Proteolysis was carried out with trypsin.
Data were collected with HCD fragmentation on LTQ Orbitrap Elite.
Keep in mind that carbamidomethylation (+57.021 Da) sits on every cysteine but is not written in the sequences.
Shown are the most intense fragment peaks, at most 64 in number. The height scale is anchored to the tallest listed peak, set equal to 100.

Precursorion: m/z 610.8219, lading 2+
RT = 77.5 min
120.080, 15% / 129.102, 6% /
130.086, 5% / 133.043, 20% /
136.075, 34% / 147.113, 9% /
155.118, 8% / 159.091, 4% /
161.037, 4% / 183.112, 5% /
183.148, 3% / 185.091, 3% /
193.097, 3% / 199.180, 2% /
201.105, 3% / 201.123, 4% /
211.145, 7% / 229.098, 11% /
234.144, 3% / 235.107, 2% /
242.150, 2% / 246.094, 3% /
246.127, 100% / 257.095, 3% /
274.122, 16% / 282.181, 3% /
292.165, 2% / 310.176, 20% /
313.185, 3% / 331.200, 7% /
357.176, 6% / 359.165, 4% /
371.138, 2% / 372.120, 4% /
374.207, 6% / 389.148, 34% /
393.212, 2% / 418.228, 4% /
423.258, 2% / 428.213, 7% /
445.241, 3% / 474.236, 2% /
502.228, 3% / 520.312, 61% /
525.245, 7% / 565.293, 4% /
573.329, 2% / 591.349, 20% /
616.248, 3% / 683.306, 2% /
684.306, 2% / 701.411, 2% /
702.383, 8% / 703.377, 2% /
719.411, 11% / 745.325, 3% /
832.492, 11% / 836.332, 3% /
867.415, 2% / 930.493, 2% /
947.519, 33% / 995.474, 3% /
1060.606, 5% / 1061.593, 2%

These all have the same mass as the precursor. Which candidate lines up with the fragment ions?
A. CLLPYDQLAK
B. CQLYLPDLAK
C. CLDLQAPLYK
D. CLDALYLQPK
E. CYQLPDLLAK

C, that is, CLDLQAPLYK.

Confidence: 99%
Peak annotations:
147.11,y1 +K
310.18,y2 +Y
423.26,y3 +L
520.31,y4 +P
591.35,y5 +A
719.41,y6 +Q
832.49,y7 +L
947.52,y8 +D
1060.61,y9 +L
274.12,b2 +CL
389.15,b3 +D
502.23,b4 +L
129.10,y1-H2O
130.09,y1-NH3
292.17,y2-H2O
702.38,y6-NH3
930.49,y8-NH3
371.14,b3-H2O
684.31,b6-NH3
133.04,a1
246.13,a2
474.24,a4
183.15,internal PL-CO
211.15,internal PL
242.15,internal LQ
282.18,internal APL
313.19,internal LQA
357.18,internal DLQ
374.21,internal PLY
428.21,internal DLQA
445.24,internal APLY
136.08,Y immonium